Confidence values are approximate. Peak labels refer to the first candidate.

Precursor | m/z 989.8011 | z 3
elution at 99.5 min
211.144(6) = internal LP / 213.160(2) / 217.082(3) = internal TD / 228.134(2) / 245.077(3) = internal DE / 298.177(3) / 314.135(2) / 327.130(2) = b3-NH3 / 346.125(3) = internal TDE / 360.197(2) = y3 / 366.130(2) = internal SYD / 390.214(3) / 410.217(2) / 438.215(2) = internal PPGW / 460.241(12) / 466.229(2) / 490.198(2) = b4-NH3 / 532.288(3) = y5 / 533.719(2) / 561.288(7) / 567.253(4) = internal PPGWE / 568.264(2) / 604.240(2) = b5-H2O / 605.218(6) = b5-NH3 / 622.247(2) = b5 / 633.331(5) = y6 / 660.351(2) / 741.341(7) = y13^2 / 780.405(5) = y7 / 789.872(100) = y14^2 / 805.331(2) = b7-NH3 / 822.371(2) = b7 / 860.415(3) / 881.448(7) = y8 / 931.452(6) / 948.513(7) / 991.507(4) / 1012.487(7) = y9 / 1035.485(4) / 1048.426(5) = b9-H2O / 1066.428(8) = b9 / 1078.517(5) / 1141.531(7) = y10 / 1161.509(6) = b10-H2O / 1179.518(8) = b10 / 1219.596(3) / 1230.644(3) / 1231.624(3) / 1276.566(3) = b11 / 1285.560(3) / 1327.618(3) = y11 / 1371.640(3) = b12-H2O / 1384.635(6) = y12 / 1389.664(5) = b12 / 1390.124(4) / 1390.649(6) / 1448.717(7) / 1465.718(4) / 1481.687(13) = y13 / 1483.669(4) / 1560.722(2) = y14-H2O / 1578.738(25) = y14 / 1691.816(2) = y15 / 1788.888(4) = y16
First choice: QQSYDVTDELPLPPGWEMTFTATGQR [confident]
PTMs: none
Precursor mass error: +2.0 ppm
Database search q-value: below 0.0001
Source protein: WW domain-containing transcription regulator protein 1 (Wwtr1, Q9EPK5)
Protein positions: 115-140
Protein's organism: Mus musculus
Precursor neutral mass: 2966.381 Da
Residues the ladder does not order: Q1-D5, V6-T7, D8-E9, A22-T23, G24-R26
Apparently also in the isolation window: IGYNPDTVAFVPISGWNGDNM[Oxidation]LEPSANMPWFKGWK (4+, m/z 989.47): y3 390.214, b8 860.415, b9 931.452, y7 948.513, b10 1078.517, y12 1448.717

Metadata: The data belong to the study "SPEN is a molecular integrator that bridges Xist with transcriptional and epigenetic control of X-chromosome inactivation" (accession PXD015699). The origin of the sample is Mus musculus. Cleavage enzyme: trypsin. The mass spectrometer used was Q Exactive HF-X, with HCD as the fragmentation method.